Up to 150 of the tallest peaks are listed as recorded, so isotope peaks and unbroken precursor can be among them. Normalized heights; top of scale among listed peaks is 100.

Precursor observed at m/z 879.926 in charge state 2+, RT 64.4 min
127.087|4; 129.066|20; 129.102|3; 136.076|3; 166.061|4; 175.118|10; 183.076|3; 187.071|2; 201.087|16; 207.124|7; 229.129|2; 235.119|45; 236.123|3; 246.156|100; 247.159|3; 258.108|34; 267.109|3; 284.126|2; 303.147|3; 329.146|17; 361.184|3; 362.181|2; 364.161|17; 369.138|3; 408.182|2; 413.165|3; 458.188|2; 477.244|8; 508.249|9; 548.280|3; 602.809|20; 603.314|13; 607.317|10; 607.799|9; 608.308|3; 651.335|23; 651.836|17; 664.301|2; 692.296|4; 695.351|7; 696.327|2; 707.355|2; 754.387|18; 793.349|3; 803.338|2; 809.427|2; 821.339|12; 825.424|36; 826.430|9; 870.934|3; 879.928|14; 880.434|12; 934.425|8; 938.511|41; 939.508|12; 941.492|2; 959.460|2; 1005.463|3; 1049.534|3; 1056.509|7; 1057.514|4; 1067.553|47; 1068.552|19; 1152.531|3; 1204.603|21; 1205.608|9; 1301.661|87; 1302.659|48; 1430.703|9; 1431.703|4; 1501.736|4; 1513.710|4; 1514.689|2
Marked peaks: 175.118 y1 +R; 246.156 y2 +A; 361.184 y3 +D; 508.249 y4 +F; 607.317 y5 +V; 754.387 y6 +F; 825.424 y7 +A; 938.511 y8 +I; 1067.553 y9 +E; 1204.603 y10 +H; 602.809 y10++; 1301.661 y11 +P; 651.335 y11++; 1430.703 y12 +E; 1501.736 y13 +A; 129.066 b2 +GA; 258.108 b3 +E; 329.146 b4 +A; 458.188 b5 +E; 692.296 b7 +PH; 821.339 b8 +E; 934.425 b9 +I; 1005.463 b10 +A; 1152.531 b11 +F; 229.129 y2-NH3; 1049.534 y9-H2O; 803.338 b8-H2O; 664.301 a7; 793.349 a8; 879.928 precursor++; 183.076 int. AE-H2O; 187.071 int. DA; 201.087 int. AE; 207.124 int. PH-CO; 235.119 int. PH; 267.109 int. HE; 364.161 int. EPH; 477.244 int. PHEI; 548.280 int. PHEIA; 695.351 int. PHEIAF; 236.123 int. PH 13C; 247.159 y2 13C; 603.314 y10++ 13C; 651.836 y11++ 13C; 826.430 y7 13C; 880.434 precursor++ 13C; 939.508 y8 13C; 1068.552 y9 13C; 1205.608 y10 13C; 1302.659 y11 13C; 1431.703 y12 13C
Peptide: GAEAEPHEIAFVFDAR
Confidence: secure, 99%
Alternative assignments: none found
Mods: none
Monoisotopic mass: 1757.8373 Da
Backbone bonds with an ion: 14 of 15
Taxon: Dreissena polymorpha
Observed mass: 1757.837 Da
Stretches of unproven order: G1-A2

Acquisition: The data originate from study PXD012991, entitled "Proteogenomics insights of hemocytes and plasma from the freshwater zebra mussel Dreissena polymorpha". Organism(s): Dreissena polymorpha. Protein digestion was performed with trypsin. The instrument was Q Exactive.